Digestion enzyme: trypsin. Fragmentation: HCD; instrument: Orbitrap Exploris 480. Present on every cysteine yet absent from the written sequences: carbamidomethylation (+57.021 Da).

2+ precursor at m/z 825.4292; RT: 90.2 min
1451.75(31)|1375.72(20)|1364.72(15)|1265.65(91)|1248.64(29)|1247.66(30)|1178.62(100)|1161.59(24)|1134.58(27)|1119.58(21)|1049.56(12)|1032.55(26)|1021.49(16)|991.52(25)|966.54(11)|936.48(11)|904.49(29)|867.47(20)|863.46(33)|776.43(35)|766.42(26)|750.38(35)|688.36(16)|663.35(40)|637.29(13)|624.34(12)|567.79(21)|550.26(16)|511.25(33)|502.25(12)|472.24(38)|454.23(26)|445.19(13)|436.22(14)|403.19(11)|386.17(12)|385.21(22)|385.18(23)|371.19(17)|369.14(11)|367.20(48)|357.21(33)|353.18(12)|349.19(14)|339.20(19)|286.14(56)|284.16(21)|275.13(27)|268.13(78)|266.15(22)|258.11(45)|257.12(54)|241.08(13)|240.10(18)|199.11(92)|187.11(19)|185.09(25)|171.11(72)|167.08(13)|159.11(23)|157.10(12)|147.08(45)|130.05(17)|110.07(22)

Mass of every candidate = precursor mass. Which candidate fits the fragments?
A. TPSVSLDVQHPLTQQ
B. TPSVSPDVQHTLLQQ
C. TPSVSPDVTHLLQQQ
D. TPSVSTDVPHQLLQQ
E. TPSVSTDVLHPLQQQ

C.

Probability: 99%
Annotation:
110.07,Imm-H
130.05,y1-NH3+
147.08,y1+
157.10,int(PS-CO)
159.11,int(SV-CO)
167.08,int(PS-H2O)
171.11,a2+
185.09,int(PS)
187.11,int(SV)
199.11,b2+
257.12,y2-H2O+
258.11,y2-NH3+
266.15,int(PSV-H2O)
268.13,b3-H2O+
275.13,y2+
284.16,int(PSV)
286.14,b3+
357.21,a4+
367.20,b4-H2O+
371.19,int(PSVS)
385.18,y3-H2O+
385.21,b4+
386.17,y3-NH3+
403.19,y3+
454.23,b5-H2O+
472.24,b5+
502.25,b10-H2O++
511.25,b10++
550.26,int(PDVTH)
567.79,b11++
624.34,b12++
663.35,int(PDVTHL)
688.36,b13++
766.42,y6+
867.47,y7+
966.54,y8+
1021.49,b10+
1134.58,b11+
1161.59,y10-NH3+
1178.62,y10+
1247.66,b12+
1265.65,y11+
1364.72,y12+
1375.72,b13+
1451.75,y13+